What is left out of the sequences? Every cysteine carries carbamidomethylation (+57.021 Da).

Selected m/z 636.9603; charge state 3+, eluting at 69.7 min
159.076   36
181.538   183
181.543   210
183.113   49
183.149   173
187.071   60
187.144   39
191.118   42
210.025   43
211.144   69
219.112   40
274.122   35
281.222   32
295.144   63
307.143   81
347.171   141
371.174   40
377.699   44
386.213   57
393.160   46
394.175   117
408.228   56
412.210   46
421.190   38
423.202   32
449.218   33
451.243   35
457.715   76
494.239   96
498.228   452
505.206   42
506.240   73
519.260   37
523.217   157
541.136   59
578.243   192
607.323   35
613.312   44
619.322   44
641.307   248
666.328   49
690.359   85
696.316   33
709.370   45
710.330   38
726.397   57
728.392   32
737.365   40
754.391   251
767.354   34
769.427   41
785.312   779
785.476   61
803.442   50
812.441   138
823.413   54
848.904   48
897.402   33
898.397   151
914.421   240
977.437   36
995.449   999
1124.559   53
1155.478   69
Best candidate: FAQFFLCPLFDESCK 0.99
Formula: C89H125N19O24S2
Cleavages seen: 11 of 14
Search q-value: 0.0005
From protein: Insulin-degrading enzyme (IDE, P14735)
Residues: 165-179
Species: Homo sapiens
Order not shown by the fragments: F1-A2, F10-D11, C14-K15
Peak labels: 995.449 -> y8 | 785.312 -> y6 | 498.228 -> y8(2+) | 754.391 -> b6 | 641.307 -> b5 | 914.421 -> b7 | 578.243 -> y9(2+) | 183.149 -> internal-PL-CO | 523.217 -> y4 | 898.397 -> y7 | 347.171 -> b3 | 394.175 -> y3 | 494.239 -> b4 | 307.143 -> y2 | 211.144 -> internal-PL | 1155.478 -> y9 | 295.144 -> internal-FF | 726.397 -> a6 | 408.228 -> internal-FFL | 1124.559 -> b9 | 393.160 -> y6(2+) | 613.312 -> a5 | 505.206 -> y4-H2O | 191.118 -> a2 | 371.174 -> internal-LCP | 219.112 -> b2 | 737.365 -> b6-NH3 | 421.190 -> internal-FLC | 977.437 -> y8-H2O | 274.122 -> internal-LC | 897.402 -> b7-NH3 | 423.202 -> internal-QFF

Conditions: Species sampled: Homo sapiens. Experimental condition: treatment: in situ SDA crosslinking with UV; fraction: SEC fraction 7. Proteolysis was carried out with trypsin. Acquired on Orbitrap Eclipse.